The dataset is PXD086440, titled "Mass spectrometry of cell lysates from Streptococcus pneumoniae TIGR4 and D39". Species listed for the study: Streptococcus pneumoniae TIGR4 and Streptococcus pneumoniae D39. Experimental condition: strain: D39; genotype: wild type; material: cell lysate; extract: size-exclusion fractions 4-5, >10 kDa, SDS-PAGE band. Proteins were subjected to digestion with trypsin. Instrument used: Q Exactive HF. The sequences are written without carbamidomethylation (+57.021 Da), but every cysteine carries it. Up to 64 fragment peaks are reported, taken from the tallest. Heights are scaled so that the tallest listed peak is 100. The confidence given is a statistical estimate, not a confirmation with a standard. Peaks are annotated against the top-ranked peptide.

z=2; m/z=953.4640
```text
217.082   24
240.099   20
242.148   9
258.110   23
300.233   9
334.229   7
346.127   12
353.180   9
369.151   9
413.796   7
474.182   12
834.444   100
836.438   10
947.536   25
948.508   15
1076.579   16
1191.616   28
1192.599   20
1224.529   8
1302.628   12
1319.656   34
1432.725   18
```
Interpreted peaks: 834.44 = y7 | 947.54 = y8 +L | 1076.58 = y9 +E | 1191.62 = y10 +D | 1319.66 = y11 +Q | 1432.73 = y12 +L | 217.08 = b2 +SE | 346.13 = b3 +E | 474.18 = b4 +Q | 1302.63 = y11-NH3 | 240.10 = int. EQ-H2O | 258.11 = int. EQ
Peptide: SEEQLQDELPYNAITR
P(correct): 99%
Formula: C81H128N22O31; Theoretical neutral mass: 1904.9116 Da; Mass error: +1.0 ppm; Cleavages seen: 8 of 15; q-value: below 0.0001; Neutral mass: 1904.913 Da; Order not shown by the fragments: S1-E2, P10-R16